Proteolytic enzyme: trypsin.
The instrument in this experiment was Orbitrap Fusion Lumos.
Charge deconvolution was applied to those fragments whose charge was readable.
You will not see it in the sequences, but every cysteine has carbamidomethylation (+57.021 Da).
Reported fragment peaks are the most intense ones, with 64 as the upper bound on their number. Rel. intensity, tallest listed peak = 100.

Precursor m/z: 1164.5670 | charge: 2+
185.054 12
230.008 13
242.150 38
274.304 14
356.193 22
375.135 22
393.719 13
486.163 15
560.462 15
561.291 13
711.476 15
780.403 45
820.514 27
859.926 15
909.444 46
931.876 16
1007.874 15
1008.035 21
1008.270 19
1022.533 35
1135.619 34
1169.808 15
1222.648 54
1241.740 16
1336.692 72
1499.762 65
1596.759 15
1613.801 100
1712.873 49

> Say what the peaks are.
{"y_6": 780.403, "y_7 +E": 909.444, "y_8 +L": 1022.533, "y_9 +L": 1135.619, "y_10 +S": 1222.648, "y_11 +N": 1336.692, "y_12 +Y": 1499.762, "y_13 +N": 1613.801, "y_14 +V": 1712.873, "b_2 +LQ": 242.150, "b_3 +N": 356.193, "y_13-NH3": 1596.759, "int(NME)": 375.135}

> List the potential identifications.
1) LQNMEVNYNSLLESQNLYR, 99%

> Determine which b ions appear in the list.
b2 and b3.

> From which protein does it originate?
SWI5-dependent HO expression protein 3 (SHE3, P38272), residues 151 to 169.

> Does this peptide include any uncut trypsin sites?
No missed sites.